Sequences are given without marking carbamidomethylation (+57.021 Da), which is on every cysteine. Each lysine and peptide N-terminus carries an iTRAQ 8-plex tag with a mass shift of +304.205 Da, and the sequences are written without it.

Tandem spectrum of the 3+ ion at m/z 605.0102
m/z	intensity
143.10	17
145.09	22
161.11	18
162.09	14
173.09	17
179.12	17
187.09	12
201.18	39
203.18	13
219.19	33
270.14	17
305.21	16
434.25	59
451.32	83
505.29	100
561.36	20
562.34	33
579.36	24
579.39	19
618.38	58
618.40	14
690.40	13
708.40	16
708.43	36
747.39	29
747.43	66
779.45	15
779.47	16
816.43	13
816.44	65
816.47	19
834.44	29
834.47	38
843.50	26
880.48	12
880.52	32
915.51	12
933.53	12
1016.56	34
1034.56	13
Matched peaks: 505.29 b(2) | 451.32 y(1) | 747.43 b(4) | 816.44 b(5)-H2O | 434.25 b(1) | 618.38 b(3) | 708.43 y(3) | 1016.56 b(7)-H2O | 562.34 y(2)-NH3 | 880.52 y(5) | 834.44 b(5) | 579.39 y(2) | 305.21 cleaved tag | 779.45 y(4) | 690.40 y(10)++ | 1034.56 b(7) | 933.53 b(6) | 915.51 b(6)-H2O
Best match: EALESVTAEQK
Match probability: 0.99
Other contenders: -
Mods: only the fixed ones | Theoretical neutral mass: 1812.0090 Da | Error: -0.1 ppm | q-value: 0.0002 | Protein's organism: Arachis hypogaea | Measured neutral mass: 1812.009 Da

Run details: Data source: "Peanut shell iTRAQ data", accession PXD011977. Taxonomy: Arachis hypogaea. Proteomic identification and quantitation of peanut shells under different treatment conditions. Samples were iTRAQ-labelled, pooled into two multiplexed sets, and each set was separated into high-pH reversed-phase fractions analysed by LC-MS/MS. Sample conditions: run type: fraction series; material: shell; extract: high-pH reversed-phase peptide fraction; itraq channels: mixed treatment conditions. The sample was digested using trypsin. The mass spectrometer used for acquisition was TripleTOF 5600.